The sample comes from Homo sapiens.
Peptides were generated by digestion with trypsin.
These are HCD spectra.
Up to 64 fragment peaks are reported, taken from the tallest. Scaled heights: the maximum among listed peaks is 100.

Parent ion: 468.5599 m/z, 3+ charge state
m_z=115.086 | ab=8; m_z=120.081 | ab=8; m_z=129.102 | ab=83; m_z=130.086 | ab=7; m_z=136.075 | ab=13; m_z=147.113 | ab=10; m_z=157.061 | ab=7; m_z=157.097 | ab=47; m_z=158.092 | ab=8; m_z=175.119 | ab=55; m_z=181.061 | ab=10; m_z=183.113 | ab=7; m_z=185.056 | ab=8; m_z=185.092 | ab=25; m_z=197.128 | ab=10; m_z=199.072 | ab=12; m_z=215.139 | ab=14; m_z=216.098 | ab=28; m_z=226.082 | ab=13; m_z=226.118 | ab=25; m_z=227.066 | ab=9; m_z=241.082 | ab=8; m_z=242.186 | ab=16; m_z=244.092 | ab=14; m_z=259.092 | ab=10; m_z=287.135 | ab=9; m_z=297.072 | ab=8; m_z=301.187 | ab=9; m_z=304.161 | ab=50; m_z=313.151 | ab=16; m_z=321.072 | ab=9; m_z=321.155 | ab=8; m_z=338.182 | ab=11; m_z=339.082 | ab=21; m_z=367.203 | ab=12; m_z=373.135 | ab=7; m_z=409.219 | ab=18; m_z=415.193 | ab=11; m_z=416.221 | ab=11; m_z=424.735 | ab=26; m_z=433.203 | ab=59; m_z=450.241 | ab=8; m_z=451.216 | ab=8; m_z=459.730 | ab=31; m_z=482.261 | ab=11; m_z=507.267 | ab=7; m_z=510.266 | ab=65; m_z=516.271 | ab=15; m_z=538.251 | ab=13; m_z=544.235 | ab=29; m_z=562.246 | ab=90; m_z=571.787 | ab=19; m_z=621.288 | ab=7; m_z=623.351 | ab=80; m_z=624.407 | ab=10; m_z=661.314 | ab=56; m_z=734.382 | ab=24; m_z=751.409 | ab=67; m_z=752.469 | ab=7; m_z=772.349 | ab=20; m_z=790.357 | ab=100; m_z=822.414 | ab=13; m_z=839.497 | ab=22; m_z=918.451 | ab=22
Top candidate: NEELKEVEEER [99%]
Mods: none
Formula: C57H94N16O25
Monoisotopic mass: 1402.6576 Da
Explained intensity: 47%
Bond coverage: 9 of 10
Protein match: DNA repair protein RAD50 (RAD50, Q92878)
Species: Homo sapiens
Measured neutral mass: 1402.658 Da
Residues whose order the peaks leave open: N1-E2
Peak labels:
m_z=115.086 | ab=8 | assignment=n/a; m_z=120.081 | ab=8 | assignment=n/a; m_z=129.102 | ab=83 | assignment=n/a; m_z=130.086 | ab=7 | assignment=n/a; m_z=136.075 | ab=13 | assignment=n/a; m_z=147.113 | ab=10 | assignment=n/a; m_z=157.061 | ab=7 | assignment=n/a; m_z=157.097 | ab=47 | assignment=n/a; m_z=158.092 | ab=8 | assignment=y1-NH3; m_z=175.119 | ab=55 | assignment=y1; m_z=181.061 | ab=10 | assignment=n/a; m_z=183.113 | ab=7 | assignment=n/a; m_z=185.056 | ab=8 | assignment=n/a; m_z=185.092 | ab=25 | assignment=n/a; m_z=197.128 | ab=10 | assignment=n/a; m_z=199.072 | ab=12 | assignment=n/a; m_z=215.139 | ab=14 | assignment=n/a; m_z=216.098 | ab=28 | assignment=a2; m_z=226.082 | ab=13 | assignment=b2-H2O; m_z=226.118 | ab=25 | assignment=n/a; m_z=227.066 | ab=9 | assignment=b2-NH3; m_z=241.082 | ab=8 | assignment=EE-H2O internal; m_z=242.186 | ab=16 | assignment=LK internal; m_z=244.092 | ab=14 | assignment=b2; m_z=259.092 | ab=10 | assignment=EE internal; m_z=287.135 | ab=9 | assignment=y2-NH3; m_z=297.072 | ab=8 | assignment=n/a; m_z=301.187 | ab=9 | assignment=n/a; m_z=304.161 | ab=50 | assignment=y2; m_z=313.151 | ab=16 | assignment=n/a; m_z=321.072 | ab=9 | assignment=n/a; m_z=321.155 | ab=8 | assignment=n/a; m_z=338.182 | ab=11 | assignment=n/a; m_z=339.082 | ab=21 | assignment=n/a; m_z=367.203 | ab=12 | assignment=n/a; m_z=373.135 | ab=7 | assignment=b3; m_z=409.219 | ab=18 | assignment=n/a; m_z=415.193 | ab=11 | assignment=y3-H2O; m_z=416.221 | ab=11 | assignment=n/a; m_z=424.735 | ab=26 | assignment=n/a; m_z=433.203 | ab=59 | assignment=y3; m_z=450.241 | ab=8 | assignment=n/a; m_z=451.216 | ab=8 | assignment=y7-NH3(2+); m_z=459.730 | ab=31 | assignment=y7(2+); m_z=482.261 | ab=11 | assignment=n/a; m_z=507.267 | ab=7 | assignment=y8-H2O(2+); m_z=510.266 | ab=65 | assignment=n/a; m_z=516.271 | ab=15 | assignment=y8(2+); m_z=538.251 | ab=13 | assignment=n/a; m_z=544.235 | ab=29 | assignment=y4-H2O; m_z=562.246 | ab=90 | assignment=y4; m_z=571.787 | ab=19 | assignment=y9-H2O(2+); m_z=621.288 | ab=7 | assignment=n/a; m_z=623.351 | ab=80 | assignment=n/a; m_z=624.407 | ab=10 | assignment=n/a; m_z=661.314 | ab=56 | assignment=y5; m_z=734.382 | ab=24 | assignment=n/a; m_z=751.409 | ab=67 | assignment=n/a; m_z=752.469 | ab=7 | assignment=n/a; m_z=772.349 | ab=20 | assignment=y6-H2O; m_z=790.357 | ab=100 | assignment=y6; m_z=822.414 | ab=13 | assignment=n/a; m_z=839.497 | ab=22 | assignment=n/a; m_z=918.451 | ab=22 | assignment=y7